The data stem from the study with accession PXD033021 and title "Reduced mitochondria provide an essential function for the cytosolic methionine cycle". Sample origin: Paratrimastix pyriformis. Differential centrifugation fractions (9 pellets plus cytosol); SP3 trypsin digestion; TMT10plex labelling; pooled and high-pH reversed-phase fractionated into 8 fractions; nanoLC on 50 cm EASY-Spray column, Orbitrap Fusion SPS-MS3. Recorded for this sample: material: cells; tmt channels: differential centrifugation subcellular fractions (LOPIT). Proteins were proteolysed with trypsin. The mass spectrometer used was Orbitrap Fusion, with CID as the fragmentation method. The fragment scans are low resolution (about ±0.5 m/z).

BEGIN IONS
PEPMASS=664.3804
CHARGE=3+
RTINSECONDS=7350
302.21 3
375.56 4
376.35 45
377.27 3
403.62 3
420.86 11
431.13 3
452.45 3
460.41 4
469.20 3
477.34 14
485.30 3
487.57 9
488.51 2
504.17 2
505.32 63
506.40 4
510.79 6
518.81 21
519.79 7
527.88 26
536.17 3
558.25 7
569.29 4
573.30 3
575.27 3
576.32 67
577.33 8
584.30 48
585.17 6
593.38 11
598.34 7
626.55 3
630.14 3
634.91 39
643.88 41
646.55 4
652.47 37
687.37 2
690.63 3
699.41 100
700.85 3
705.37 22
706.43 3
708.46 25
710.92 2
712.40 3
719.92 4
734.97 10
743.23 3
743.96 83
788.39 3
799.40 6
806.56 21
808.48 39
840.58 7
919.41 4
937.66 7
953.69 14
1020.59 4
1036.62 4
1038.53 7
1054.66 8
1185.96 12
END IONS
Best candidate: [TMT6plex]-LAALNQLTMTEAEK[TMT6plex], secure
Modified residues: a TMT 6/10/11-plex tag on the N-terminus and a TMT 6/10/11-plex tag on K14 | Molecular formula: C81[13C]8H153N19[15N]2O27S | Matched intensity: 83% | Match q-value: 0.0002 | Organism: Paratrimastix pyriformis
What each peak is: 699.41: b11-H2O 2+, 743.96: b12 2+, 576.32: y3, 505.32: y2, 584.30: b9-H2O 2+, 376.35: y1, 643.88: b10 2+, 808.48: b13 2+, 634.91: b10-H2O 2+, 527.88: b8 2+, 708.46: b11 2+, 705.37: y4, 518.81: b8-H2O 2+, 806.56: y5, 477.34: b7 2+, 953.69: b7, 1185.96: b9, 593.38: b9 2+, 420.86: b6 2+, 734.97: b12-H2O 2+, 1054.66: b8, 577.33: y3 isotope, 840.58: b6, 1038.53: y7, 598.34: b4, 937.66: y6, 506.40: y2 isotope, 485.30: b3, 377.27: y1 isotope, 706.43: y4 isotope, 712.40: b5, 687.37: y4-H2O